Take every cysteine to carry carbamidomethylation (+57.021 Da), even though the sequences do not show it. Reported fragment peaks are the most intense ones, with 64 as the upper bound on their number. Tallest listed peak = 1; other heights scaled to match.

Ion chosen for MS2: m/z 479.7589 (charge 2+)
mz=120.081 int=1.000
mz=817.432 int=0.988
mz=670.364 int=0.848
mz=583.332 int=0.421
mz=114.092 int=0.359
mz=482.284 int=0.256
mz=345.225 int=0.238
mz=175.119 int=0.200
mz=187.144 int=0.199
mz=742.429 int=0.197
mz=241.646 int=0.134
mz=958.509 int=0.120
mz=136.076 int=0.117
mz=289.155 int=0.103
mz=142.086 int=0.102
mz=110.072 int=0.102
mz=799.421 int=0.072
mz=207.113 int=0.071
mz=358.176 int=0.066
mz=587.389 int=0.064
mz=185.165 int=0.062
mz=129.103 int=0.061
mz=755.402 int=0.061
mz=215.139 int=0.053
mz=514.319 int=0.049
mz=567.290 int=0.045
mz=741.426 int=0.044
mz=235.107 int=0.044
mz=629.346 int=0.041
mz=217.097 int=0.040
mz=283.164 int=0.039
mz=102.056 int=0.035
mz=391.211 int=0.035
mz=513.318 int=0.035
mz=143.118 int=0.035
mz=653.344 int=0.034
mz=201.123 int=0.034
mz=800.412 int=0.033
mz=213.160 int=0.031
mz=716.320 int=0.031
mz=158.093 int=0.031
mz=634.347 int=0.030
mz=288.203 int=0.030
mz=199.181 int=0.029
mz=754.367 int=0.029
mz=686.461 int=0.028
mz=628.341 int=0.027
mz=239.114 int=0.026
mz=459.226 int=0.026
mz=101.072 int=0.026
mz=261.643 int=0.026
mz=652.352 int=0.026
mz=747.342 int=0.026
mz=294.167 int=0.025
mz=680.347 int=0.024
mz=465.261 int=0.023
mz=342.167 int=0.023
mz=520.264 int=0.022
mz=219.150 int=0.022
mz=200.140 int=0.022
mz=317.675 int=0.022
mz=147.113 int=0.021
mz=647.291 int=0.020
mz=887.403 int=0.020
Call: (+42.01)-VFSTHGIR, 99%
Molecular formula: C43H67N13O12; Precursor mass error: +0.0 ppm; Matched intensity: 76%; Backbone bonds with an ion: 7 of 7; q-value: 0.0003; Protein: Uncharacterized protein (Tb07.30D13.320, Q57TY3); Location: 2-9; Species: Trypanosoma brucei; Precursor neutral mass: 957.503 Da; Residues the ladder does not order: none
Ions assigned: [(110.072, "immonium H"), (114.092, "a1"), (120.081, "immonium F"), (142.086, "b1"), (158.093, "y1-17"), (175.119, "y1"), (207.113, "internal-FS-28"), (217.097, "internal-FS-18"), (235.107, "internal-FS"), (239.114, "internal-TH"), (241.646, "y4^2+"), (283.164, "y5-18^2+"), (288.203, "y2"), (289.155, "b2"), (345.225, "y3"), (358.176, "b3-18"), (459.226, "b4-18"), (465.261, "y4-17"), (482.284, "y4"), (583.332, "y5"), (652.352, "y6-18"), (653.344, "y6-17"), (670.364, "y6"), (799.421, "y7-18"), (800.412, "y7-17"), (817.432, "y7"), (958.509, "prec")]

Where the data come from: Biological source: Trypanosoma brucei. Experimental condition: material: cells; time: bloodstream form. The digestion used trypsin. Acquisition was done on Q Exactive. Fragments with a clear isotope pattern were recalculated as singly charged ions.